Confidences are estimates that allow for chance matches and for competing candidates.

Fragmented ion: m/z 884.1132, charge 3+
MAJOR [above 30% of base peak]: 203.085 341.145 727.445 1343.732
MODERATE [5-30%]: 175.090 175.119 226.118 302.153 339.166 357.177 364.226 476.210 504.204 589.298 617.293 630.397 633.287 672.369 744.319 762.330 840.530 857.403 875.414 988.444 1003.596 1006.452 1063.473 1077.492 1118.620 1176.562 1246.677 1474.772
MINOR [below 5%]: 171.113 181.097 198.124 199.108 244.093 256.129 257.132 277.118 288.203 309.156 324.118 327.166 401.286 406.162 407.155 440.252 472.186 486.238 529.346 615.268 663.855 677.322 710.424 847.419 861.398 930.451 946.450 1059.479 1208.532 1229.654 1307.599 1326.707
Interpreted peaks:
175.119 → y(1) +R
288.203 → y(2) +L
401.286 → y(3) +L
529.346 → y(4) +Q
630.397 → y(5) +T
727.445 → y(6) +P
364.226 → y(6) 2+
840.530 → y(7) +L
1003.596 → y(8) +Y
1118.620 → y(9) +D
1246.677 → y(10) +Q
1343.732 → y(11) +P
672.369 → y(11) 2+
1474.772 → y(12) +M
203.085 → b(2) +AM
302.153 → b(3) +V
1063.473 → b(10)
1176.562 → b(11) +L
1307.599 → b(12) +M
710.424 → y(6)-NH3
1229.654 → y(10)-NH3
1326.707 → y(11)-NH3
663.855 → y(11)-NH3 2+
175.090 → a(2)
171.113 → int PT-CO
181.097 → int PT-H2O
198.124 → int PQ-CO
199.108 → int PT
226.118 → int PQ
244.093 → int QD
256.129 → int PTG
277.118 → int FE
309.156 → int PTQ-H2O
327.166 → int PTQ
341.145 → int PQD
357.177 → int PTGT
406.162 → int FEE
407.155 → int QDY
440.252 → int LPTQ
472.186 → int MPQD
617.293 → int PQDYL
633.287 → int PTGTFE
Best candidate: AMVPTGTFEELMPQDYLPTQLLR
ID confidence: near certain, 99%
PTMs: none; Share of listed intensity explained: 80%; Backbone bonds with an ion: 15 of 22; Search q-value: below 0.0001; Residues the ladder does not order: A1-M2, P4-E10

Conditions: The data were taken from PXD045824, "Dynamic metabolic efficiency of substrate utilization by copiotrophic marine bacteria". Species listed for the study: Alteromonas macleodii and Ruegeria pomeroyi DSS-3. Recorded for this sample: strain: DSS-3; material: cells; medium: acetate. Protease: trypsin. Run on Orbitrap Fusion.